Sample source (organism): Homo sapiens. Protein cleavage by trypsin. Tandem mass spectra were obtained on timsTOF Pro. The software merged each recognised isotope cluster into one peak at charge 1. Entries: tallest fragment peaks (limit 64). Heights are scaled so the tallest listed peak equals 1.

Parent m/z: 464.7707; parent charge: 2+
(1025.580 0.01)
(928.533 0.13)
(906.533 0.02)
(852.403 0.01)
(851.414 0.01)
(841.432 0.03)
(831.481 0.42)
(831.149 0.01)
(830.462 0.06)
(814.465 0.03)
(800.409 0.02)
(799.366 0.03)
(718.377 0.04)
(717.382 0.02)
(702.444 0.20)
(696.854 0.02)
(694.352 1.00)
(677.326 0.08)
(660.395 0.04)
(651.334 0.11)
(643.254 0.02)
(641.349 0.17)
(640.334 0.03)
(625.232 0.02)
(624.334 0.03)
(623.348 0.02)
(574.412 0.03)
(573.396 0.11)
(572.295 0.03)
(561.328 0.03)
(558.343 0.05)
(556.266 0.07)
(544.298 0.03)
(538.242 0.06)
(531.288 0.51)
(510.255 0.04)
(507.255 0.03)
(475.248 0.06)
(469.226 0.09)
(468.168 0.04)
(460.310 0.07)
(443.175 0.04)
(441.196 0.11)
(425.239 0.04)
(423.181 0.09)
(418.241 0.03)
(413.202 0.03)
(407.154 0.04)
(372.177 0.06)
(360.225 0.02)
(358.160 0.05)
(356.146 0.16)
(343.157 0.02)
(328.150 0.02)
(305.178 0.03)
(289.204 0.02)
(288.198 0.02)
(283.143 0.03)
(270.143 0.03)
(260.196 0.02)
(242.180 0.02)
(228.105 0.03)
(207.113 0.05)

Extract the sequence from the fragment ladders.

The precursor has m/z 464.7707 and charge 2+, which gives a neutral mass of 927.527 Da.

y series (read from the C-terminus; start 19.018, water plus a proton):
y2 260.196: +241.178 = possibly K + L/I
y4 460.310: +200.114 = possibly L/I + S, or T + V
y5 573.396: +113.086 = L/I
y6 702.444: +129.048 = E
y7 831.481: +129.037 = E
Subtracting the last y ion from MH+: 97.05 = P

b ions, from the N-terminus, starting at a proton (1.007):
b 356.146: +355.139 = unidentified residues
b 469.226: +113.080 = L/I
b 556.266: +87.040 = S
Step from the final b ion to the whole peptide (MH+ - H2O): 354.26 = unidentified residues

Given the precursor mass, the b ion at 556.266 and the y ion at 260.196 break bonds that are 113.08 apart: L/I

So far the sequence reads PEELSL<241.178>, with masses in place of the unread parts. L stands for leucine or isoleucine, which have the same mass.

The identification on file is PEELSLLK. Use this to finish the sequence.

The gap of 241.178 is LK, calculated 241.179.
The peptide's calculated mass is 927.528 Da.

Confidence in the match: very strong, 99%
Interpreted peaks: {"831.481": "y7", "702.444": "y6", "356.146": "b3", "928.533": "p", "573.396": "y5", "651.334": "b6-H2O", "469.226": "b4", "460.310": "y4", "556.266": "b5", "372.177": "int. EEL", "538.242": "b5-H2O", "814.465": "y7-NH3", "260.196": "y2", "328.150": "a3"}